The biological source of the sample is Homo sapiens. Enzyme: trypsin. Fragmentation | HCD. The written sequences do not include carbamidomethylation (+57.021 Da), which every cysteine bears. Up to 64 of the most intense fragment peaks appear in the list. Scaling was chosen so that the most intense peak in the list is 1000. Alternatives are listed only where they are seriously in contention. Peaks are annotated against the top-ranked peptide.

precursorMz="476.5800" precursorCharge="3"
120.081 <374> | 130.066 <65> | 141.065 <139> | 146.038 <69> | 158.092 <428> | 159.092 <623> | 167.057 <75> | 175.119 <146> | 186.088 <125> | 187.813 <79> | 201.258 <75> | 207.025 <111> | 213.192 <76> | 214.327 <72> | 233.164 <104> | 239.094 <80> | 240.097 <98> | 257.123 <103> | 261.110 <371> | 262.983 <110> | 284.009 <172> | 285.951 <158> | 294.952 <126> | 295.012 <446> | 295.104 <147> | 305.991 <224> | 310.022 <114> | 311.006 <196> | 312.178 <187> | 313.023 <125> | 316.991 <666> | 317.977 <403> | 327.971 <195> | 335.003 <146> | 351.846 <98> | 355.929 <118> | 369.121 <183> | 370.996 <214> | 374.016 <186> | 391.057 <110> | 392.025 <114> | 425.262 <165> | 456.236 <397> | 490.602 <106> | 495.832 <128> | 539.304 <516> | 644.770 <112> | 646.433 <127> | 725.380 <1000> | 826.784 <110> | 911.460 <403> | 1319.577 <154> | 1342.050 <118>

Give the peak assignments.
175.119 [y1 +R], 312.178 [y2 +H], 425.262 [y3 +L], 539.304 [y4 +N], 725.380 [y5 +W], 911.460 [y6 +W], 456.236 [y6^2], 186.088 [b2 +NA], 257.123 [b3 +A], 240.097 [b3-17], 158.092 [a2], 120.081 [imm. F], 159.092 [imm. W]

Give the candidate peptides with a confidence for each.
NAALFWWNLHR - near certain, 99%